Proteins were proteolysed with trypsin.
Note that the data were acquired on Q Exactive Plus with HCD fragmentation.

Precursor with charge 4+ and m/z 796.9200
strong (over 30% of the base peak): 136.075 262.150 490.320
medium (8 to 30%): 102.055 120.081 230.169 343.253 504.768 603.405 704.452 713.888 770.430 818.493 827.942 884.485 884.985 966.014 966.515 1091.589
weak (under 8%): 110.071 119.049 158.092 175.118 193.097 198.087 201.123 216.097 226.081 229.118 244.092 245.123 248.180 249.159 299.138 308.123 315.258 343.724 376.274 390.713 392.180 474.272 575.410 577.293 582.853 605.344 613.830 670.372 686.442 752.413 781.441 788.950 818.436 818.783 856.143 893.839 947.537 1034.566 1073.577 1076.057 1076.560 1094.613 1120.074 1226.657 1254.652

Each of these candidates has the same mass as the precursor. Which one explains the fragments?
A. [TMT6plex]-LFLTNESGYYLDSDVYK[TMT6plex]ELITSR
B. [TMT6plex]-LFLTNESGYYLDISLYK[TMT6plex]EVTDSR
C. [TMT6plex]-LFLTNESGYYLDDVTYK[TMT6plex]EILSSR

Option B, [TMT6plex]-LFLTNESGYYLDISLYK[TMT6plex]EVTDSR. Looking at matched b and y ions, we get 16 for A, 21 for B and 16 for C.

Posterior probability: 99%
Annotated peaks: 102.055 (imm(E)), 120.081 (imm(F)), 136.075 (imm(Y)), 158.092 (y1-NH3), 175.118 (y1), 198.087 (internal-TN-H2O), 201.123 (internal-IS), 216.097 (internal-TN), 226.081 (internal-NE-H2O), 229.118 (internal-LD), 230.169 (whole tag), 244.092 (internal-NE), 245.123 (y2-NH3), 262.150 (y2), 308.123 (internal-SGY), 315.258 (a1), 343.253 (b1), 392.180 (internal-YLD), 490.320 (b2), 575.410 (a3), 577.293 (y5), 603.405 (b3), 613.830 (y8^2+), 670.372 (y9^2+), 686.442 (b4-H2O), 704.452 (b4), 713.888 (y10^2+), 770.430 (y11^2+), 818.493 (b5), 827.942 (y12^2+), 884.485 (y13^2+), 884.985 (y13^2+ M+1), 947.537 (b6), 966.014 (y14^2+), 966.515 (y14^2+ M+1), 1034.566 (b7), 1073.577 (b8-H2O), 1076.057 (y16^2+), 1076.560 (y16^2+ M+1), 1091.589 (b8), 1226.657 (y8), 1254.652 (b9)